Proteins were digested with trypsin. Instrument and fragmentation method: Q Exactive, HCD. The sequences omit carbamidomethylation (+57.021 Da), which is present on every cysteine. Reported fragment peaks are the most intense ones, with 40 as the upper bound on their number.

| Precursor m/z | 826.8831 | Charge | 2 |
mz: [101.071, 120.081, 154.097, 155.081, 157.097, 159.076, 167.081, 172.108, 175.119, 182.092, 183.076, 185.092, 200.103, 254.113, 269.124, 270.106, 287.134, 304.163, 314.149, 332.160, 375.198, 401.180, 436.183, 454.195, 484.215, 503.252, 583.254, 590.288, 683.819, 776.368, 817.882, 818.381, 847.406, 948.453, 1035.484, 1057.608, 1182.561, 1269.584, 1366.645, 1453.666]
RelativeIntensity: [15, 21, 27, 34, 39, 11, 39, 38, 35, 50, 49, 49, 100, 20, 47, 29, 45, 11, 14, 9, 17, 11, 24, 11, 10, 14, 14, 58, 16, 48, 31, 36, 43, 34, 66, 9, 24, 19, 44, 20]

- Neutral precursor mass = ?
  Using (m/z − 1.00728) × 2, the mass is 1651.752 Da.

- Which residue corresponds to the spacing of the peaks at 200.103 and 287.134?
  Gap 87.031: serine (S), residue mass 87.032.

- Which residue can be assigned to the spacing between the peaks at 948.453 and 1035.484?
  The interval measures 87.031 and matches serine (S), residue mass 87.032.

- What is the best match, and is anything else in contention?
  QASPSFSTAWSQAER
Estimated probability: 99%

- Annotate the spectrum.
  * 175.12 = y1
* 304.16 = y2
* 375.20 = y3
* 503.25 = y4
* 590.29 = y5
* 776.37 = y6
* 847.41 = y7
* 948.45 = y8
* 1035.48 = y9
* 1182.56 = y10
* 1269.58 = y11
* 1366.65 = y12
* 683.82 = y12++
* 1453.67 = y13
* 200.10 = b2
* 287.13 = b3
* 182.09 = b2-H2O
* 183.08 = b2-NH3
* 269.12 = b3-H2O
* 270.11 = b3-NH3
* 454.20 = b5-NH3
* 101.07 = a1
* 172.11 = a2
* 817.88 = prec-H2O++
* 157.10 = int SP-CO
* 159.08 = int AS
* 167.08 = int SP-H2O
* 185.09 = int SP
* 314.15 = int PSF-H2O
* 332.16 = int PSF
* 120.08 = imm F
* 818.38 = prec-H2O++ M+1

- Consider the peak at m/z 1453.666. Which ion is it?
  Identity of m/z 1453.666: y13 - the last 13 residues (SPSFSTAWSQAER), charge 1+.